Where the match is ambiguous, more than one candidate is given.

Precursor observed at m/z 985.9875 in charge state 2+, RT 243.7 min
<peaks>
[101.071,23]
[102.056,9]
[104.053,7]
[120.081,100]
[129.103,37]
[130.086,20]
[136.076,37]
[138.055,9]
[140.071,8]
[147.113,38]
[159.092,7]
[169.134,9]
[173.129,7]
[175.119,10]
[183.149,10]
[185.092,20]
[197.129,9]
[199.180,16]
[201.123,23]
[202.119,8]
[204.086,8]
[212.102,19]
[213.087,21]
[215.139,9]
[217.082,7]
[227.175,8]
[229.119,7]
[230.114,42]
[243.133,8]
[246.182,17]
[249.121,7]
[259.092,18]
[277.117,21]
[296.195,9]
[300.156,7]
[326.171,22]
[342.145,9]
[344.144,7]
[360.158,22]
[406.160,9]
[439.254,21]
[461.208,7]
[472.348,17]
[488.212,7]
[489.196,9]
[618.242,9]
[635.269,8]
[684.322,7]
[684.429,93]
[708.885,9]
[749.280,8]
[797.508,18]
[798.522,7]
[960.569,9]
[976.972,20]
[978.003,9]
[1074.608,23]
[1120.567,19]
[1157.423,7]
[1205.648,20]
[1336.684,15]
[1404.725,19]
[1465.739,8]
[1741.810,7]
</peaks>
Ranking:
1. QTFEEMMNYIPDLLVK | 99%
Mods: none | Chemical formula: C89H139N19O27S2 | Intensity explained: 78% | Protein's organism: Homo sapiens
Peak annotations:
| m/z | ion |
|---|---|
| 101.07 | a1 |
| 102.06 | E immonium |
| 104.05 | M immonium |
| 120.08 | F immonium |
| 129.10 | y1-18 |
| 130.09 | y1-17 |
| 136.08 | Y immonium |
| 147.11 | y1 |
| 199.18 | LL-28 internal |
| 201.12 | DL-28 internal |
| 202.12 | a2 |
| 212.10 | b2-18 |
| 213.09 | b2-17 |
| 227.18 | LL internal |
| 229.12 | DL internal |
| 230.11 | b2 |
| 246.18 | y2 |
| 249.12 | TF internal |
| 259.09 | EE internal |
| 277.12 | FE internal |
| 326.17 | IPD internal |
| 360.16 | b3-17 |
| 406.16 | FEE internal |
| 439.25 | IPDL internal |
| 472.35 | y4 |
| 488.21 | b4-18 |
| 489.20 | b4-17 |
| 618.24 | b5-17 |
| 635.27 | b5 |
| 684.43 | y6 |
| 749.28 | b6-17 |
| 797.51 | y7 |
| 960.57 | y8 |
| 976.97 | precursor-18(2+) |
| 1074.61 | y9 |
| 1157.42 | b9-17 |
| 1205.65 | y10 |
| 1336.68 | y11 |
| 1465.74 | y12 |

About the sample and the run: Derived from Homo sapiens. Recorded for this sample: material: cell line; strain: TOV112DR. The enzyme used for digestion was trypsin. For these spectra the fragmentation method was HCD.